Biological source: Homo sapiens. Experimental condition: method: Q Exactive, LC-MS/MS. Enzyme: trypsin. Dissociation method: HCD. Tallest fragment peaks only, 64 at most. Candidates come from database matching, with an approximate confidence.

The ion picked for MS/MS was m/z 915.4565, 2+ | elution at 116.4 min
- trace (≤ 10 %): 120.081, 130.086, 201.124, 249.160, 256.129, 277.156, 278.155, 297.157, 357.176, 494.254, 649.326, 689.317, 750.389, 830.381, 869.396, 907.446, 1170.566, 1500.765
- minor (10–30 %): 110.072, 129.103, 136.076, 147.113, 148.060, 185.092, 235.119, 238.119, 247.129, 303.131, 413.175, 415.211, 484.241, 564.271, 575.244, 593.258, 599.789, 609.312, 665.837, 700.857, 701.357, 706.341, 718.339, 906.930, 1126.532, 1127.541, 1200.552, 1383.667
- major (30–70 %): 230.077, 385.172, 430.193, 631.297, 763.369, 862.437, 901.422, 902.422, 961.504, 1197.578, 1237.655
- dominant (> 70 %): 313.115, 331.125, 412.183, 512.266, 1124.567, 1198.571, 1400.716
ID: DNTVYLYVVNHPHMK
Confidence in the match: 99%
Mods: none; Precursor mass error: +3.0 ppm; Share of listed intensity explained: 64%; Bonds covered: 13 of 14; Protein: Serum paraoxonase/lactonase 3 (PON3, Q15166); Organism: Homo sapiens
Peaks accounted for: 110.072 imm H, 129.103 y1-H2O, 130.086 y1-NH3, 136.076 imm Y, 147.113 y1, 201.124 int(TV), 230.077 b2, 235.119 int(HP), 249.160 int(YL-CO), 277.156 int(YL), 278.155 y2, 303.131 a3, 313.115 b3-H2O, 331.125 b3, 412.183 b4-H2O, 415.211 y3, 430.193 b4, 494.254 y4-H2O, 512.266 y4, 575.244 b5-H2O, 593.258 b5, 649.326 y5, 689.317 b6-NH3, 700.857 y11 2+, 701.357 y11 2+ isotope, 706.341 b6, 750.389 y12 2+, 763.369 y6, 862.437 y7, 961.504 y8, 1124.567 y9, 1237.655 y10, 1400.716 y11